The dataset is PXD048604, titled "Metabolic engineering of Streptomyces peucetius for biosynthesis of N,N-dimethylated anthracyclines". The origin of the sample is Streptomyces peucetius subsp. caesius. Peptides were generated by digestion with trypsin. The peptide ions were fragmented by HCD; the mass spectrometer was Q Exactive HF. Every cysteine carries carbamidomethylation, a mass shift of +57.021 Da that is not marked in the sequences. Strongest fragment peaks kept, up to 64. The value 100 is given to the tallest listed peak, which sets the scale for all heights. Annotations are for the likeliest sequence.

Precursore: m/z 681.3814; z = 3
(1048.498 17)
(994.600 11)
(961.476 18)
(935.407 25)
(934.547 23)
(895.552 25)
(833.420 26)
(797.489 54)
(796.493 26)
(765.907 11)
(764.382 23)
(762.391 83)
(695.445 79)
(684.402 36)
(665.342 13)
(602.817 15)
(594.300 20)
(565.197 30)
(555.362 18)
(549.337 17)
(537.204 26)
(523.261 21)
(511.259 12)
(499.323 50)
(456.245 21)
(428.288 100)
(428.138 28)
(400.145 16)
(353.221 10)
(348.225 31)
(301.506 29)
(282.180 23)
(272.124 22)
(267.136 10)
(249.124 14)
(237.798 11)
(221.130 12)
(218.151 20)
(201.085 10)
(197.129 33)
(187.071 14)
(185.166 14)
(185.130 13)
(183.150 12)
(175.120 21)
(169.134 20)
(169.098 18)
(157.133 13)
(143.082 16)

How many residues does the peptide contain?
It contains 19 residues.

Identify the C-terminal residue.
K (lysine).

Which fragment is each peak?
y2 +AK (218.151), y4 +PL (428.288), y5 +A (499.323), y7 +PV (695.445), y7^2+ (348.225), y8 +T (796.493), y9 +V (895.552), b2 +FT (249.124), b8 (935.407), b9 +L (1048.498), b12-18^2+ (665.342), a2 (221.130), int APL (282.180), int APLA (353.221), int PVAPLA (549.337)

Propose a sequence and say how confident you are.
{"FTKEGDQELVVTPVAPLAK": "99%"}